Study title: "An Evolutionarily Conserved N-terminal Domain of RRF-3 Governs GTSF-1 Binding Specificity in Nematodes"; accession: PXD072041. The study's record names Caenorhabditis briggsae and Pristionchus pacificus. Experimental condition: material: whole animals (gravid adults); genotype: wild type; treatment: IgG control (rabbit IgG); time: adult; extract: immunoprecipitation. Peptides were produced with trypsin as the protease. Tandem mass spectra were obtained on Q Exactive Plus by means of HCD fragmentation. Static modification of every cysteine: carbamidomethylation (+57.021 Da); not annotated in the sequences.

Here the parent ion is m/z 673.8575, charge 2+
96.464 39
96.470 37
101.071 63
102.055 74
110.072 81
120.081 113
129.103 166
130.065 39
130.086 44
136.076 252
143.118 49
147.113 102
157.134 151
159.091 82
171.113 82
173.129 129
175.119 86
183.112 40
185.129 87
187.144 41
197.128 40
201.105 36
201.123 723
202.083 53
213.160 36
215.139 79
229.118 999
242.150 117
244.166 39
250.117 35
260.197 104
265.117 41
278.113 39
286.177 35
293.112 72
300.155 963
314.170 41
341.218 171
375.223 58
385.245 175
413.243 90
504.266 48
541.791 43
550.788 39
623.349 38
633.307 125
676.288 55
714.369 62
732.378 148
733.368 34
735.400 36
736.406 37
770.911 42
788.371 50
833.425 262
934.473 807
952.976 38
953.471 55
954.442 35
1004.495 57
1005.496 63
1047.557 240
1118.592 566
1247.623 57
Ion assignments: 147.113 -> y1+ +K | 260.197 -> y2+ +I | 375.223 -> y3+ +D | 504.266 -> y4+ +E | 633.307 -> y5+ +E | 732.378 -> y6+ +V | 833.425 -> y7+ +T | 934.473 -> y8+ +T | 1047.557 -> y9+ +I | 1118.592 -> y10+ +A | 229.118 -> b2+ +VE | 300.155 -> b3+ +A | 413.243 -> b4+ +I | 129.103 -> y1-H2O+ | 130.086 -> y1-NH3+ | 714.369 -> y6-H2O+ | 201.123 -> a2+ | 385.245 -> a4+ | 157.134 -> int AI-CO | 185.129 -> int AI | 187.144 -> int IT-CO | 197.128 -> int IT-H2O | 215.139 -> int IT | 286.177 -> int AIT | 314.170 -> int EAI | 102.055 -> imm(E)
Peptide candidates:
- VEAITTVEEDIK [very high]
Chemical formula: C58H99N13O23
Monoisotopic mass: 1345.6977 Da
Explained intensity: 72%
Bonds covered: 10 of 11
Source protein: NADH dehydrogenase [ubiquinone] iron-sulfur protein 4, mitochondrial (WBGene00090944, A0A454XPT9)
Protein positions: 43-54
Order not fixed by the main ion series: V1-E2